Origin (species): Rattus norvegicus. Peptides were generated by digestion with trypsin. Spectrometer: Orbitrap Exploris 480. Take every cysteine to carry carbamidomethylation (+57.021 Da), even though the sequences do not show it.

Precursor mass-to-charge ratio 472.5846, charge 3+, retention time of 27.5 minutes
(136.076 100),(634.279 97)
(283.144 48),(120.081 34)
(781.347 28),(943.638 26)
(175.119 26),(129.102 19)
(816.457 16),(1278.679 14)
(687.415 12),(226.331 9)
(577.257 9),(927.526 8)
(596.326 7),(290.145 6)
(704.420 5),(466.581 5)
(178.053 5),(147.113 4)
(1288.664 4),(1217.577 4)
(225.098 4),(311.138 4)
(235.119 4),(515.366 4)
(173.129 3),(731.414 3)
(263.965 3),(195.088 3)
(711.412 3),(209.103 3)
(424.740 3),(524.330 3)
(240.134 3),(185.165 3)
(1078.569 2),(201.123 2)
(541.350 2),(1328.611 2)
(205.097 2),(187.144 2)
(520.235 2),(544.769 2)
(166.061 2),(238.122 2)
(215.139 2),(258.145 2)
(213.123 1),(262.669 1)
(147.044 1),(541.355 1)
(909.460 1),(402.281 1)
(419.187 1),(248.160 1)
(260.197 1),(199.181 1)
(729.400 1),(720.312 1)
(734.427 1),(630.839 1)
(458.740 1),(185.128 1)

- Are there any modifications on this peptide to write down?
  No, nothing to report.

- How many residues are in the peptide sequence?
  The peptide is 12 residues long.

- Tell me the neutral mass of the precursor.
  In daltons, 1414.732, from (m/z − 1.00728) × 3.

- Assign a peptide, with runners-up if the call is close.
  HSLASSEYPIRR
Assignment confidence: high, 99%

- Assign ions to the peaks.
  136.076,Y immonium
175.119,y1
225.098,b2
262.669,y4-NH3(2+)
466.581,precursor-H2O(3+)
524.330,y4-NH3
541.355,y4
596.326,y10(2+)
630.839,y11-H2O(2+)
704.420,y5
1078.569,y9
1278.679,y11
Probably mixed in: YFGGTEDR/2 at m/z 472.71, with y2 290.145, b2 311.138, y3 419.187, y4 520.235, y5 577.257, y6 634.279, y7 781.347